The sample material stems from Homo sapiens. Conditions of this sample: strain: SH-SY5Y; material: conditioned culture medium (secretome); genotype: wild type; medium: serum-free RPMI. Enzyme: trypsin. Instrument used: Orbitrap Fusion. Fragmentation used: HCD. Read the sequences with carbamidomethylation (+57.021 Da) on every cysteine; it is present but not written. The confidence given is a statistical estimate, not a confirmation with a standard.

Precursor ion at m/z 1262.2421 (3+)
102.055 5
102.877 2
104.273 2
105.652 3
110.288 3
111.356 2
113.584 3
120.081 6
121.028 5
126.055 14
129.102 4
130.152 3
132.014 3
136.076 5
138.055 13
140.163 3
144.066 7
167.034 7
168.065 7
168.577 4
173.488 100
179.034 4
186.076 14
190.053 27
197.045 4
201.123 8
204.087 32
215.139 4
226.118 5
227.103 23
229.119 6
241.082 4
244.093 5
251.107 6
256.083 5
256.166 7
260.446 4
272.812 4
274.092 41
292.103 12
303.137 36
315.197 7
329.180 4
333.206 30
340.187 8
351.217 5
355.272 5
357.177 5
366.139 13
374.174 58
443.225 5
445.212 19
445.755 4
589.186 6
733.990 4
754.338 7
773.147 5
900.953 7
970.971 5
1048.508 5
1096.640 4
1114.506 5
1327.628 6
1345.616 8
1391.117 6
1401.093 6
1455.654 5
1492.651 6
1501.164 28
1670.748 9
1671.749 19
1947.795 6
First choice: [Acetyl]-M[Oxidation]IAAPEIPTDFNLLQESETHFSSDTDFEDIEGK - 60%
Measured neutral mass: 3783.704 Da
What each peak is:
- 102.055: imm. E
- 120.081: imm. F
- 129.102: y_1-H2O
- 190.053: b_1
- 256.166: int(IAA)
- 303.137: b_2
- 340.187: int(PEI)
- 374.174: b_3
- 445.212: b_4
- 1492.651: y_26-NH3(2+)
- 1501.164: y_26(2+)
- 1670.748: y_29(2+)